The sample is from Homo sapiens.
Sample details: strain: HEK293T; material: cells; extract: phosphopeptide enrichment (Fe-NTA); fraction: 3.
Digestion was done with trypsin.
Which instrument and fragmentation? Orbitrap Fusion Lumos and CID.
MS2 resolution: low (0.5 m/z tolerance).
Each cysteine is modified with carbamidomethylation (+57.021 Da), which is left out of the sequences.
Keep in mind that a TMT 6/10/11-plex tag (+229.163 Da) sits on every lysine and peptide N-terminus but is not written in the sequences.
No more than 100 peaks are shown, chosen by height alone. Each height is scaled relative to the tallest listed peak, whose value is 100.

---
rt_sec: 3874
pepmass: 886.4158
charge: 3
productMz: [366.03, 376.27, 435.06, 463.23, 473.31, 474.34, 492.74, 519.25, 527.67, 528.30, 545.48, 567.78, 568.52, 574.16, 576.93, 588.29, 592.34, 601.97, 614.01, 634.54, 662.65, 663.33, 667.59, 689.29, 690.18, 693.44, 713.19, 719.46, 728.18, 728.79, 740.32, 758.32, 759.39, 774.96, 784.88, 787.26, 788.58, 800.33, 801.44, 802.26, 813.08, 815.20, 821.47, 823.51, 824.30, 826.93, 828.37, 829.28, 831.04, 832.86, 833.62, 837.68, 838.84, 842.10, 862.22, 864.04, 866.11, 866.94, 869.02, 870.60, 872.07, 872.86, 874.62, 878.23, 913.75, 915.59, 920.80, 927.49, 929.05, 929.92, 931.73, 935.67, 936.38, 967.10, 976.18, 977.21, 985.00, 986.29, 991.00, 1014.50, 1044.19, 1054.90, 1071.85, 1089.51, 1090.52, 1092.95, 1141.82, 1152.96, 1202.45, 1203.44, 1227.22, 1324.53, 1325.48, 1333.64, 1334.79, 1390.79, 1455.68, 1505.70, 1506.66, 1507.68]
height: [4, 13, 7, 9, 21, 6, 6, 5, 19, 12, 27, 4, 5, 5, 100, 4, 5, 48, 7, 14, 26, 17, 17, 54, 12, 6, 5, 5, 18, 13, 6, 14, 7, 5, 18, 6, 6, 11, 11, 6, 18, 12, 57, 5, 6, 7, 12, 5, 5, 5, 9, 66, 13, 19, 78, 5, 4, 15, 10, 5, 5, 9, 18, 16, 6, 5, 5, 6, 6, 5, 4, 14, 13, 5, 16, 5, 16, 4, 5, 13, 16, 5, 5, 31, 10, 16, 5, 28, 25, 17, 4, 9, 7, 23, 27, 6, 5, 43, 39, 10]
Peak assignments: 376.27 -> y1, 463.23 -> y2, 592.34 -> y3, 689.29 -> y4, 492.74 -> y6^2, 576.93 -> y8^2, 634.54 -> y9^2, 1324.53 -> y10, 662.65 -> y10^2, 1455.68 -> y11, 728.18 -> y11^2, 784.88 -> y12^2, 1089.51 -> b8, 1202.45 -> b9, 601.97 -> b9^2, 1333.64 -> b10, 667.59 -> b10^2, 1390.79 -> b11, 1505.70 -> b12, 837.68 -> b14^2, 758.32 -> y5-98, 614.01 -> y10-98^2, 828.37 -> b14-18^2, 936.38 -> b16-98^2, 1092.95 -> b19-98^2, 976.18 -> b16-18^2 or b7, 690.18 -> y4 M+1, 759.39 -> y5-98 M+1, 1090.52 -> b8 M+1, 1203.44 -> b9 M+1, 1325.48 -> y10 M+1, 1506.66 -> b12 M+1
ID: QESSGEEIIMGDPAQS[Phospho]PESK (prob. 0.99)
Mods: phosphorylation on S16; Molecular formula: C102[13C]8H180N25[15N]2O44PS; Monoisotopic mass: 2656.2345 Da; Mass error: -3.4 ppm; Cleavages seen: 10 of 19; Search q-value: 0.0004; Species: Homo sapiens; Residues whose order the peaks leave open: Q1-I8, P13-A14, Q15-S16